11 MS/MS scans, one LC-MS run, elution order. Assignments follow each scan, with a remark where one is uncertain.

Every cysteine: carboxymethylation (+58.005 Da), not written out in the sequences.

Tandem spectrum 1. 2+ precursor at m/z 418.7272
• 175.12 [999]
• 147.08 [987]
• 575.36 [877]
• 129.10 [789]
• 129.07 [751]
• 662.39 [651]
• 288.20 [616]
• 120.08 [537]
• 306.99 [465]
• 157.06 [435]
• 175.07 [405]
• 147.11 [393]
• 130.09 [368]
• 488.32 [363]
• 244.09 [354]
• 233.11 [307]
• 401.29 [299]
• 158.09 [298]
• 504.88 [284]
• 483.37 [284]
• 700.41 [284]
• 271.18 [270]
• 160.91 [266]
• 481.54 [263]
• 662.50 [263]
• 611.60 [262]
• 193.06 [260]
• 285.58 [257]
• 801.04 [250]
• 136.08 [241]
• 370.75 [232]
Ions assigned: 175.12 y1; 147.08 a2; 575.36 y5; 662.39 y6; 288.20 y2; 157.06 b2-H2O; 175.07 b2; 488.32 y4; 244.09 b3-H2O; 401.29 y3; 158.09 y1-NH3; 271.18 y2-NH3
Matches:
1. SSSSSLLR [very strong]

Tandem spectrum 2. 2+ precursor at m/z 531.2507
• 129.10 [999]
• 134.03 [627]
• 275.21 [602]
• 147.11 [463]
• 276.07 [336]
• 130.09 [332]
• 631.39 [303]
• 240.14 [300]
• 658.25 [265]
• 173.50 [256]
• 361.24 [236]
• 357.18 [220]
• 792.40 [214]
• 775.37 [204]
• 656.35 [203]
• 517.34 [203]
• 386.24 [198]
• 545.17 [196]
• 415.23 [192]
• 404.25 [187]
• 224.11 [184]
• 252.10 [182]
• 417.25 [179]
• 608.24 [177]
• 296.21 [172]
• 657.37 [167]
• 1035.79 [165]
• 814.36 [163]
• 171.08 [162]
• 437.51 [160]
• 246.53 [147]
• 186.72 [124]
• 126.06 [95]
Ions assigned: 129.10 y1-H2O; 275.21 y2; 147.11 y1; 276.07 internal-CN; 130.09 y1-NH3; 631.39 y5; 658.25 b6; 792.40 y6; 775.37 y6-NH3; 517.34 y4; 386.24 y3-H2O; 545.17 b5; 404.25 y3; 252.10 b3-H2O; 171.08 a2
Matches:
1. [Gln->pyro-Glu]-QSACNLEKK [very strong]

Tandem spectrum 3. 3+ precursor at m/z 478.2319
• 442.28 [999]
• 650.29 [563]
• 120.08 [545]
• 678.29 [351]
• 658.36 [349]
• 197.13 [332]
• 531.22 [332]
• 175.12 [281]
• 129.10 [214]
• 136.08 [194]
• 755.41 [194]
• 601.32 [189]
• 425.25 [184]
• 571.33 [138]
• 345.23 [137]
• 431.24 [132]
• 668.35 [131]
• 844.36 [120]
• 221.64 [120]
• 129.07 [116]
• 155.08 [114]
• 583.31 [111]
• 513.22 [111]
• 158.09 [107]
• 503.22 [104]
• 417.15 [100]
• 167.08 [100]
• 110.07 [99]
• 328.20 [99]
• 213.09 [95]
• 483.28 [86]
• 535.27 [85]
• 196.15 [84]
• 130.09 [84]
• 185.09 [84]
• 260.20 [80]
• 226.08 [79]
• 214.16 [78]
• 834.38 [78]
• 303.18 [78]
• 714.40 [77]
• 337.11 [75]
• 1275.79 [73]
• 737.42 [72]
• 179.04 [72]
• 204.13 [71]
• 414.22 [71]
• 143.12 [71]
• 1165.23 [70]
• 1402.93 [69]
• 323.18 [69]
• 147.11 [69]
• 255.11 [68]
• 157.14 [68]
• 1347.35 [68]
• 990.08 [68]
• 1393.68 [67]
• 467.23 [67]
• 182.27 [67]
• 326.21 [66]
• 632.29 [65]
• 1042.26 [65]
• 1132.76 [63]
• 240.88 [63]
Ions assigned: 442.28 y4; 650.29 a6; 120.08 imm(F); 678.29 b6; 658.36 y6; 531.22 b5; 175.12 y1; 755.41 y7; 425.25 y4-NH3; 571.33 y5; 345.23 y3; 844.36 b8-H2O; 221.64 y4(2+); 155.08 internal-PG; 158.09 y1-NH3; 503.22 a5; 167.08 internal-PS-H2O; 328.20 y3-NH3; 185.09 internal-PS; 255.11 b2-NH3
Matches:
1. DRDGSFPSEPGLR [very strong]

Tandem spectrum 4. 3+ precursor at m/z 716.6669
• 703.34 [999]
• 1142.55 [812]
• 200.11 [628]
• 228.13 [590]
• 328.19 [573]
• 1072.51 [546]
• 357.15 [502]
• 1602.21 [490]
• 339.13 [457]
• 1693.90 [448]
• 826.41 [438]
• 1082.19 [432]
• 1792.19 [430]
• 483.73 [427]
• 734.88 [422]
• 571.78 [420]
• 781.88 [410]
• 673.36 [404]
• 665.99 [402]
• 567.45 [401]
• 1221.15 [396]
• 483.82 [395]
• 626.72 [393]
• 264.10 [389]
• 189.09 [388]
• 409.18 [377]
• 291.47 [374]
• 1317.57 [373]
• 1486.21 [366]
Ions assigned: no assignments
Matches: unidentified

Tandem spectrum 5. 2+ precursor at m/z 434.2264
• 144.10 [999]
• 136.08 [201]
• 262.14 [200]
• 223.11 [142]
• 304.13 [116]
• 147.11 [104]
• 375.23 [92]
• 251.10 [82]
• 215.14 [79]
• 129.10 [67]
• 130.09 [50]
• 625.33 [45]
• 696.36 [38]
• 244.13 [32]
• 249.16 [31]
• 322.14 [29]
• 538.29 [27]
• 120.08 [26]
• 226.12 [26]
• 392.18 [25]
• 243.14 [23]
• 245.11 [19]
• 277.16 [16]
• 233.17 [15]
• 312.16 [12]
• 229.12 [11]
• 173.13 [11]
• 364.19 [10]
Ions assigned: 136.08 imm(Y); 147.11 y1; 375.23 y3; 129.10 y1-H2O; 130.09 y1-NH3; 538.29 y4; 312.16 b3-H2O; 173.13 a2
Matches:
1. SLEYDIK [weak]
2. SLEYIDK [very weak]
The peaks leave doubt about the order of one residue pair.

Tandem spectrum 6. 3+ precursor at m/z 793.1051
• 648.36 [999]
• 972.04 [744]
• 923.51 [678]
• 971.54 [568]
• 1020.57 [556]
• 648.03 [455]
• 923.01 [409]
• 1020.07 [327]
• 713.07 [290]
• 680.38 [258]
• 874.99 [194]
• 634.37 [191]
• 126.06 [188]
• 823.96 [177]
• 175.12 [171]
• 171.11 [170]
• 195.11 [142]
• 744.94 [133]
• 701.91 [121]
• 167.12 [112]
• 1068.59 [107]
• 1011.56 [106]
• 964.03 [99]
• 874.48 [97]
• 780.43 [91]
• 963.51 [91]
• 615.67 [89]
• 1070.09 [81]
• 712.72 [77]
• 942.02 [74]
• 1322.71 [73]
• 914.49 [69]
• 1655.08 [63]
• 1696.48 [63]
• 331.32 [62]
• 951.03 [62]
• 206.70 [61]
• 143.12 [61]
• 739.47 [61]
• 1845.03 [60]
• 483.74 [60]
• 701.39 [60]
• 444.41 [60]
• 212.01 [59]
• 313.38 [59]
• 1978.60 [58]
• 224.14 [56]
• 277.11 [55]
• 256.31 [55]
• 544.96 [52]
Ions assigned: 972.04 y19(2+) iso1; 923.51 y18(2+) iso1; 971.54 y19(2+); 923.01 y18(2+); 1020.07 y20(2+); 874.99 y17(2+) iso1; 634.37 y6; 823.96 y16(2+); 175.12 y1; 171.11 b2; 744.94 y14(2+); 1068.59 y21(2+); 1011.56 y20-NH3(2+); 874.48 y17(2+); 780.43 y15(2+); 914.49 y18-NH3(2+); 143.12 a2; 1845.03 y18; 701.39 y13(2+); 224.14 b3-H2O
Matches:
1. GLAPPPPTSASPSLLSNRPPPPAR [strong]

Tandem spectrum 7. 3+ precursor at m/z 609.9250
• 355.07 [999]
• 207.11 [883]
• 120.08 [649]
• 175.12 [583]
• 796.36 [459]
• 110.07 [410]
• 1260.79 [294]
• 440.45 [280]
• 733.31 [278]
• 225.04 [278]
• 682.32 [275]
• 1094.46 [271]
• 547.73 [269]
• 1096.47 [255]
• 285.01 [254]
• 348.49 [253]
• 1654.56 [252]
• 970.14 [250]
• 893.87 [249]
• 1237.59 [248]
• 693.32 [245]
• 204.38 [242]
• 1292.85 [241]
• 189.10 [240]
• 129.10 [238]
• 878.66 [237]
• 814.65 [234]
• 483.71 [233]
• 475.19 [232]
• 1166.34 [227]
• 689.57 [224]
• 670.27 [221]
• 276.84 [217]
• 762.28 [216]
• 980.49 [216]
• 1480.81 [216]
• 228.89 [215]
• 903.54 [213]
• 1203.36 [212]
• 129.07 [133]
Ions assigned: 120.08 imm(F); 175.12 y1; 796.36 y6; 110.07 imm(H); 733.31 y11(2+); 682.32 y5; 547.73 y8(2+); 129.07 b2
Matches:
1. GASFEELCHNYTQDR [strong]

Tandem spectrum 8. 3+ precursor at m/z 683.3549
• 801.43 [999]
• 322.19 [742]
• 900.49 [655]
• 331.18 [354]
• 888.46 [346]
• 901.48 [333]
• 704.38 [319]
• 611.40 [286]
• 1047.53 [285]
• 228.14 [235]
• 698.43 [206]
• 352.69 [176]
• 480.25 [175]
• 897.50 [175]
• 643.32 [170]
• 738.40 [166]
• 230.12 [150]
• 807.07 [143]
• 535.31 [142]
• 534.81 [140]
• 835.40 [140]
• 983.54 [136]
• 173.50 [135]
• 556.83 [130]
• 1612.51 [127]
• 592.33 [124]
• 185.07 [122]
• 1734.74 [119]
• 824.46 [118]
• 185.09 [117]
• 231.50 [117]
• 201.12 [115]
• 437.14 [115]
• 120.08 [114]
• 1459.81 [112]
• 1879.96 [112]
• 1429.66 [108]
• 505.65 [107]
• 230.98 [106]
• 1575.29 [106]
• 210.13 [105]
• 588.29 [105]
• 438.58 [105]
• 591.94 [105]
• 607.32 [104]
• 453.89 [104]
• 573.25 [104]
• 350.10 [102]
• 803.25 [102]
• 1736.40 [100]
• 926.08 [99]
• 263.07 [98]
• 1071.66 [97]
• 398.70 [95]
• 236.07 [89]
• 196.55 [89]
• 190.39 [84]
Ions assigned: 801.43 y7; 322.19 y2; 900.49 b8; 888.46 y8; 704.38 y6; 611.40 b5; 1047.53 b9; 698.43 b6; 352.69 y6(2+); 480.25 internal-PPLGD; 983.54 y9-H2O; 185.09 internal-SP; 201.12 internal-LS; 120.08 imm(F); 607.32 y5; 350.10 internal-SDM[Oxidation]; 263.07 internal-DM[Oxidation]
Matches:
1. LRDLLSSDM[Oxidation]ISPPLGDFR [very strong]

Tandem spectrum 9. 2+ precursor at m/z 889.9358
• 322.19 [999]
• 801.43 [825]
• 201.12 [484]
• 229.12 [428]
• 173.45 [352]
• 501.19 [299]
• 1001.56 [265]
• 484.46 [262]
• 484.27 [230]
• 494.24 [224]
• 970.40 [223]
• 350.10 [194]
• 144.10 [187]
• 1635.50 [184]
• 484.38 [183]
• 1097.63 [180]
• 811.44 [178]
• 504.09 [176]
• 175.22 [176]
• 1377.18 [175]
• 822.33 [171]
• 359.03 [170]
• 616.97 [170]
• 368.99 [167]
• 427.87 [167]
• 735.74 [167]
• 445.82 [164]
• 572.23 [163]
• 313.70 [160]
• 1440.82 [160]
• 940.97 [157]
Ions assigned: 322.19 y2; 801.43 y7; 201.12 a2; 229.12 b2; 1001.56 y9; 494.24 y4
Matches:
1. DLLSSDM[Oxidation]ISPPLGDFR [strong]

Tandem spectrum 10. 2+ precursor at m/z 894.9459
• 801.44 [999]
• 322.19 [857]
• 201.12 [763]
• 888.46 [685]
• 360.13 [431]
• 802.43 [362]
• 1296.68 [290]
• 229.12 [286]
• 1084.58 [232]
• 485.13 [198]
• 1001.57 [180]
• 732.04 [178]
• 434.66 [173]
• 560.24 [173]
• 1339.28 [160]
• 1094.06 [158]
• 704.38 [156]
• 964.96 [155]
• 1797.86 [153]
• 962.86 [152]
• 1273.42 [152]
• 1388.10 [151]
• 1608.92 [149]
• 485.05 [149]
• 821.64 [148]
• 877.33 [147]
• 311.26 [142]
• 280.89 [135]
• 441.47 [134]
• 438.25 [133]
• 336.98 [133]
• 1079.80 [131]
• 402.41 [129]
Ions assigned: 801.44 y7; 322.19 y2; 201.12 a2; 888.46 y8; 360.13 internal-PDM[Oxidation]; 229.12 b2; 1001.57 y9; 704.38 y6
Matches:
1. DILSPDM[Oxidation]ISPPLGDFR [strong]

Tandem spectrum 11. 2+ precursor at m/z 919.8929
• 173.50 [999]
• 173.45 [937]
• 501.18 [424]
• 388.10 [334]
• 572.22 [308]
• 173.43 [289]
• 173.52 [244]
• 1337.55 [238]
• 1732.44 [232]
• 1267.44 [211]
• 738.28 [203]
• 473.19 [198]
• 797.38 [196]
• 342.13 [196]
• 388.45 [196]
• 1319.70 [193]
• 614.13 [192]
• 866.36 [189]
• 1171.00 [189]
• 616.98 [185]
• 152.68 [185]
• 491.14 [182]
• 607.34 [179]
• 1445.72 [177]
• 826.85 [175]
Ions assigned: 501.18 b4; 388.10 b3; 572.22 b5; 473.19 a4
Matches:
1. [Acetyl]-DDDIAALVVDNGSGM[Oxidation]CK [weak]

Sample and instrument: The sample is from Homo sapiens. Enzyme: trypsin. Spectra from Orbitrap Fusion.